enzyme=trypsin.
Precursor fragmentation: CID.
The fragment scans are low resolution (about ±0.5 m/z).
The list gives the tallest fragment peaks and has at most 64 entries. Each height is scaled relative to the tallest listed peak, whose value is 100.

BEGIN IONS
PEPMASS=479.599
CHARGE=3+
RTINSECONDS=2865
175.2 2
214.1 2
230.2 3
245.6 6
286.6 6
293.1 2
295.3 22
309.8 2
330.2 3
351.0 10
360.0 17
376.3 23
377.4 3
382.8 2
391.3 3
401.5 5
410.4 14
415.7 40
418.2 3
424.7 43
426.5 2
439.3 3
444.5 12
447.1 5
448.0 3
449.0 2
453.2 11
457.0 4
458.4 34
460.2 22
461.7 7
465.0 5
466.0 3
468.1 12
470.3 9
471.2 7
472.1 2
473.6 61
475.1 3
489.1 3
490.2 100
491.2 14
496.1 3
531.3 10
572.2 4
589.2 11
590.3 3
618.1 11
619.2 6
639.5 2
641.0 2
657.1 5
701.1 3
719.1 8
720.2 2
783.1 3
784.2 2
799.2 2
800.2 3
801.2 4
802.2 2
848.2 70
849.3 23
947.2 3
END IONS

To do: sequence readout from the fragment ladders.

Precursor m/z 479.599 at 3+ works out to 1435.775 Da neutral mass.

y ions in order from the C-terminus, measured from water plus a proton (19.018):
y1 376.3: +357.3 = K(+229.16)
y2 490.2: +113.9 = N
y3 589.2: +99.0 = V
Beyond the last y ion, up to the whole peptide (MH+): 847.6 = a gap, not read here

b ions, from the N-terminus, starting at a proton (1.007):
b? 618.1: +617.1 = a gap, not read here
b? 719.1: +101.0 = T
b? 848.2: +129.1 = E
b? 947.2: +99.0 = V
End of the b ladder to MH+ - H2O: 471.6 = tentatively K(+229.16) + N, order unknown

Result: (617.1 Da)TEVNK[+229.1629], incomplete where a mass is shown.

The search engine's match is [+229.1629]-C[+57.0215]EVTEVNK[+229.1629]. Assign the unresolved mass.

Gap 617.1 -> [+229.1629]-C[+57.0215]EV (617.305)
Whole peptide: calculated 1435.775 Da, measured 1435.775.

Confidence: high
Peak annotations: 376.3 -> y1+ | 490.2 -> y2+ | 589.2 -> y3+ | 295.3 -> y3++ | 410.4 -> y5++ | 460.2 -> y6++ | 618.1 -> b3+ | 719.1 -> b4+ | 848.2 -> b5+ | 424.7 -> b5++ | 947.2 -> b6+ | 531.3 -> b7++ | 415.7 -> b5-H2O++ | 360.0 -> b4++ or y4++ | 473.6 -> precursor-H2O+++ | 377.4 -> y1+ isotope | 491.2 -> y2+ isotope | 590.3 -> y3+ isotope | 619.2 -> b3+ isotope | 720.2 -> b4+ isotope | 849.3 -> b5+ isotope